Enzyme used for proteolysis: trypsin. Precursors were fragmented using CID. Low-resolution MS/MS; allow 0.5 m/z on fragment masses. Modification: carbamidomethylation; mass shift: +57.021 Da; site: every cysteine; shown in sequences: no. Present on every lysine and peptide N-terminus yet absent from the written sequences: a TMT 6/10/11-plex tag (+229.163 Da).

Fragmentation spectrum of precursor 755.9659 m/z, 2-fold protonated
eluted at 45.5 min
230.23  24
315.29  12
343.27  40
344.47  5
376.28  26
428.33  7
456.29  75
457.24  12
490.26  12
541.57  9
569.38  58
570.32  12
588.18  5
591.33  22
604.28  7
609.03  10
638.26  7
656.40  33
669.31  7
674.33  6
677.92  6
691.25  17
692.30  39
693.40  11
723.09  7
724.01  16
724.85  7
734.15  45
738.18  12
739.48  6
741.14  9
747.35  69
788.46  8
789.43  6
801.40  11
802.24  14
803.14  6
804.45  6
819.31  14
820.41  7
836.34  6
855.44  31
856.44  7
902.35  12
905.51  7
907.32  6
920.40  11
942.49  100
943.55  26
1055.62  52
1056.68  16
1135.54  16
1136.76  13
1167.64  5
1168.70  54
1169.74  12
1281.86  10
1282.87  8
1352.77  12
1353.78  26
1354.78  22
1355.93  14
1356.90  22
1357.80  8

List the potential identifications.
1) LLISYTTNK: 0.99

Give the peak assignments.
a1 at 315.29, b1 at 343.27, y1 at 376.28, a2 at 428.33, b2 at 456.29, b2 13C at 457.24, y2 at 490.26, b3 at 569.38, b3 13C at 570.32, y3 at 591.33, b4 at 656.40, y4-H2O at 674.33, y4 at 692.30, y4 13C at 693.40, prec-H2O^2 at 747.35, b5-H2O at 801.40, y5 at 855.44, y5 13C at 856.44, b6 at 920.40, y6 at 942.49, y6 13C at 943.55, y7 at 1055.62, y7 13C at 1056.68, b8 at 1135.54, y8 at 1168.70, y8 13C at 1169.74

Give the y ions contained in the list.
y1, y2, y3, y4, y5, y6, y7 and y8.

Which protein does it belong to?
Cell division control protein 42 homolog (CDC42, P60953), residues 19 to 27.